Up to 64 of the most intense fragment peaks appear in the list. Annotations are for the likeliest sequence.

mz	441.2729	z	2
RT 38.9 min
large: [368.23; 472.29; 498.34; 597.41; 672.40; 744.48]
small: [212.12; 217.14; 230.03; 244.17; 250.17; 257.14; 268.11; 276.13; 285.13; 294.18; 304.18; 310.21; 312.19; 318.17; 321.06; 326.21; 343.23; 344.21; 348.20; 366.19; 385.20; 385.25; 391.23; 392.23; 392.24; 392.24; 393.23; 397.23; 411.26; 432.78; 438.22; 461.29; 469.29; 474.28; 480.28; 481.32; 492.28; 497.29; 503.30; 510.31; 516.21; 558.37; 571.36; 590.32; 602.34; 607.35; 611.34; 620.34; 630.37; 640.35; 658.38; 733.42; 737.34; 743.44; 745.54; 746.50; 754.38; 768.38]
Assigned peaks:
385.25: y(3) +PIR
498.34: y(4) +L
597.41: y(5) +V
744.48: y(6) +F
285.13: b(2) +HF
497.29: b(4) +VL
368.23: y(3)-NH3
481.32: y(4)-NH3
366.19: b(3)-H2O
257.14: a(2)
Assignment: HFVLPIR
How sure: 98%
Modified residues: none
Precursor mass error: +3.3 ppm
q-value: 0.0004

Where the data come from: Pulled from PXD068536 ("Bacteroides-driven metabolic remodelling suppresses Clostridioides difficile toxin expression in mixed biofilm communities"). Sampled organism(s): Phocaeicola dorei CL02T00C15. Sample conditions: strain: CL02T00C15; medium: SAB+ broth. Digestion protease: trypsin. The spectra were recorded on timsTOF Pro.